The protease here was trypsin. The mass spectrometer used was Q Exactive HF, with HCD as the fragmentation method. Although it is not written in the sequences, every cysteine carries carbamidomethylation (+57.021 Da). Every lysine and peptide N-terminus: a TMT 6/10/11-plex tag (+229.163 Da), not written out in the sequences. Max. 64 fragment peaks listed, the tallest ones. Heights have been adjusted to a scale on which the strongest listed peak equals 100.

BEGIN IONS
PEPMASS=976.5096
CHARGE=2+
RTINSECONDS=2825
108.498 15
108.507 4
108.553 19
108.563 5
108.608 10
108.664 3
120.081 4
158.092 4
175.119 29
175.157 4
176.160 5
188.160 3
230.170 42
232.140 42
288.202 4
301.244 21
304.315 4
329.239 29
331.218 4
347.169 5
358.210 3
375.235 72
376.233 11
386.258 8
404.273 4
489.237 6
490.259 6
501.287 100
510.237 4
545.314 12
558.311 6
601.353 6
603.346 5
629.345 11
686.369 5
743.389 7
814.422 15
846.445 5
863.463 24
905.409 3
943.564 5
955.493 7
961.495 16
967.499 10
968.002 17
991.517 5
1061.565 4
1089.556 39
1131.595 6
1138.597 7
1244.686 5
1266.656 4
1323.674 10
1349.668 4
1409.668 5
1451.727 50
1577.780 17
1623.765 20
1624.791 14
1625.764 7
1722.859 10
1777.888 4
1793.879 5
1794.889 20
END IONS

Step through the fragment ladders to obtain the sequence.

For the precursor at m/z 976.5096 in charge state 2+, the neutral mass is 1951.005 Da.

From a start of water plus a proton (19.018), the y ions read from the C-terminal end:
y1 175.119: +156.101 = R
y2 288.202: +113.083 = L/I
y3 375.235: +87.033 = S
y4 490.259: +115.024 = D
y5 603.346: +113.087 = L/I
y7 863.463: +260.117 = a gap that could be L/I + M(+15.99), or P + Y
y8 991.517: +128.054 = Q
y9 1138.597: +147.080 = F
y 1266.656: +128.059 = a gap that could be Q, or A + G
y 1323.674: +57.018 = G
y 1451.727: +128.053 = a gap that could be Q, or A + G
y 1623.765: +172.038 = a gap that could be D + G
From the end of the y ladder to the whole peptide (MH+): 328.25 = V with the terminal +229.16

The b series goes from the N-terminus, and its starting value is a proton (1.007):
b1 329.239: +328.232 = V with the terminal +229.16
b2 386.258: +57.019 = G
b3 501.287: +115.029 = D
b4 558.311: +57.024 = G
b5 629.345: +71.034 = A
b6 686.369: +57.024 = G
b7 743.389: +57.020 = G
b8 814.422: +71.033 = A
b9 961.495: +147.073 = F
b10 1089.556: +128.061 = Q
b12 1349.668: +260.112 = a gap that could be L/I + M(+15.99), or P + Y
b14 1577.780: +228.112 = a gap that could be D + L/I, or E + V, or M + P
b16 1777.888: +200.108 = a gap that could be L/I + S, or T + V
MH+ minus water minus the last b ion: 156.11 = R

The steps fix VGDGAGGAFQ(260.112 Da)LDSLR, where a mass stands for residues that they leave open. L stands for leucine or isoleucine, which have the same mass.

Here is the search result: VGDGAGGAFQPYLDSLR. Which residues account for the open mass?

260.112: PY, 260.116 by calculation
Peptide mass: 1951.000 Da (calculated).

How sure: high, 99%
Fragment assignments: {"imm F": 120.081, "y1-NH3": 158.092, "y1": 175.119, "intact tag": 230.170, "y2": 288.202, "a1": 301.244, "b1": 329.239, "int AFQ": 347.169, "y3-NH3": 358.210, "y3": 375.235, "b2": 386.258, "int PYLD": 489.237, "y4": 490.259, "b3": 501.287, "b4": 558.311, "a5": 601.353, "y5": 603.346, "b5": 629.345, "b6": 686.369, "b7": 743.389, "b8": 814.422, "y7-NH3": 846.445, "y7": 863.463, "b9": 961.495, "precursor-H2O^2+": 967.499, "precursor-NH3^2+": 968.002, "y8": 991.517, "a10": 1061.565, "b10": 1089.556, "y9": 1138.597, "y11": 1266.656, "y12": 1323.674, "b12": 1349.668, "y14": 1451.727, "b14": 1577.780, "y16": 1623.765, "b16": 1777.888}